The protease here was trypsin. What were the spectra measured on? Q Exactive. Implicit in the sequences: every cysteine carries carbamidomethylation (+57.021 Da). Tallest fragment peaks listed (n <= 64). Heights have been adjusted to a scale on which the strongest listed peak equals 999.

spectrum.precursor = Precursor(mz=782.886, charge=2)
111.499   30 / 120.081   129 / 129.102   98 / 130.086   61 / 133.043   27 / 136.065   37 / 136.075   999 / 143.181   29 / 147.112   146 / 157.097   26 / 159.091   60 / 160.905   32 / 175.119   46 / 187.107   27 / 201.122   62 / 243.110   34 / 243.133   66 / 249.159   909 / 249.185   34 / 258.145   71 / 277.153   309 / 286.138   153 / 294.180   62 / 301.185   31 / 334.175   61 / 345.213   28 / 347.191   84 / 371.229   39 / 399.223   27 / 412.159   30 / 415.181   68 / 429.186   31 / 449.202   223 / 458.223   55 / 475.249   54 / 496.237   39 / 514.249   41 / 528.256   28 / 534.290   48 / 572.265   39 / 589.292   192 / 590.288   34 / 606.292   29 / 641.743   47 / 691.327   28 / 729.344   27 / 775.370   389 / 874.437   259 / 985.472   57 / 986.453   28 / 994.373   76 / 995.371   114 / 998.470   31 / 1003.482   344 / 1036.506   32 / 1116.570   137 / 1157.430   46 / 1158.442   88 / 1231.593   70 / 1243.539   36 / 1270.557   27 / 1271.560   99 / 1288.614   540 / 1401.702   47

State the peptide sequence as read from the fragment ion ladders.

The neutral mass is 1563.757 Da for the 2+ precursor at m/z 782.886.

y series from the C-terminal end, starting value H2O + H+ (19.018):
y1 147.112: +128.094 = K
y3 347.191: +200.079 = a mass that would fit A + E
y4 475.249: +128.058 = Q
y5 589.292: +114.043 = N
y6 775.370: +186.078 = W
y7 874.437: +99.067 = V
y8 1003.482: +129.045 = E
y9 1116.570: +113.088 = L/I
y10 1231.593: +115.023 = D
y11 1288.614: +57.021 = G
y12 1401.702: +113.088 = L/I
Subtract the last y ion from the whole peptide (MH+): 163.06 = Y

b fragments, read from the N-terminus, starting with one proton (1.007):
b2 277.153: +276.146 = a mass that would fit L/I + Y
b3 334.175: +57.022 = G
b4 449.202: +115.027 = D
b6 691.327: +242.125 = a mass that would fit E + L/I, or K + N

Combined: YLGDLEVWNQ(200.079 Da)K. These steps give only the mass of each gap. I and L are not distinguished.

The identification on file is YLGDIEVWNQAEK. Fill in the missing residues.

AE weighs 200.080, for the gap of 200.079.
Its calculated mass is 1563.757 Da, and the precursor gives 1563.757.

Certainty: 99%
Identified fragments: 129.102 [y1-H2O]; 130.086 [y1-NH3]; 136.075 [imm Y]; 147.112 [y1]; 159.091 [imm W]; 243.110 [internal-NQ]; 243.133 [internal-IE]; 249.159 [a2]; 258.145 [y2-H2O]; 277.153 [b2]; 286.138 [internal-LGD]; 334.175 [b3]; 347.191 [y3]; 399.223 [internal-LGDI]; 415.181 [internal-GDIE]; 429.186 [internal-WNQ]; 449.202 [b4]; 458.223 [y4-NH3]; 475.249 [y4]; 528.256 [internal-VWNQ]; 572.265 [y5-NH3]; 589.292 [y5]; 691.327 [b6]; 775.370 [y6]; 874.437 [y7]; 985.472 [y8-H2O]; 986.453 [y8-NH3]; 1003.482 [y8]; 1116.570 [y9]; 1231.593 [y10]; 1288.614 [y11]; 1401.702 [y12]